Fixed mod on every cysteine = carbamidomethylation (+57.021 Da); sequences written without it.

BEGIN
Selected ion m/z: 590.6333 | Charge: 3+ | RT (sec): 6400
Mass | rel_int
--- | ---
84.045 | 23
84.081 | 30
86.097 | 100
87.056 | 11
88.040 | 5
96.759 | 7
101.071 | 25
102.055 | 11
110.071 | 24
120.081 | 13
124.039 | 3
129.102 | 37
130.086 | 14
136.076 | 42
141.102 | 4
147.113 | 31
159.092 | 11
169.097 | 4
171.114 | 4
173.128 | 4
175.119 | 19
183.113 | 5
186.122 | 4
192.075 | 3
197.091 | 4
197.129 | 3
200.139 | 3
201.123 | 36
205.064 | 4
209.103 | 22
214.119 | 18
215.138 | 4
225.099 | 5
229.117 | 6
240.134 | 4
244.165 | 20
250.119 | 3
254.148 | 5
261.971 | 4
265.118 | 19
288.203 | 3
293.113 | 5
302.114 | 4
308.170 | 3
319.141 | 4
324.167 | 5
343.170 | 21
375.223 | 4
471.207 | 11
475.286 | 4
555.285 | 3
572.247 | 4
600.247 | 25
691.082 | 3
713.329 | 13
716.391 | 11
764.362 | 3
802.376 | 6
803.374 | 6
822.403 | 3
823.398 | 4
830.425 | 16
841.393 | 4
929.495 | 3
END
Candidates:
1. SHVM[+15.9949]EIQVNGGNIVEK, 99%
Modified residues: oxidation on M4
Formula: C74H124N22O26S
Calculated mass: 1768.8778 Da
Mass error: +0.2 ppm
Share of listed intensity explained: 54%
Backbone bonds with an ion: 10 of 15
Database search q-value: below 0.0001
Stretches of unproven order: S1-H2, G10-I13, V14-E15
Peaks accounted for:
84.045: Imm-E-18
84.081: Imm-K-17
86.097: Imm-L/I
87.056: Imm-N
101.071: Imm-Q
102.055: Imm-E
110.071: Imm-H
129.102: y(1)-18
130.086: y(1)-17
147.113: y(1)
225.099: b(2)
324.167: b(3)
375.223: y(3)
471.207: b(4)
572.247: a(5)
600.247: b(5)
713.329: b(6)
716.391: y(7)
803.374: b(15)-18^2
830.425: y(8)
841.393: b(7)
929.495: y(9)

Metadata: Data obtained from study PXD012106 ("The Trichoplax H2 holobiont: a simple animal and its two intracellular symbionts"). The origin of the sample is Trichoplax sp. H2. Sample details: material: whole animals. The proteins were cleaved with trypsin. Mass spectrometer: Q Exactive. Fragmentation method: HCD.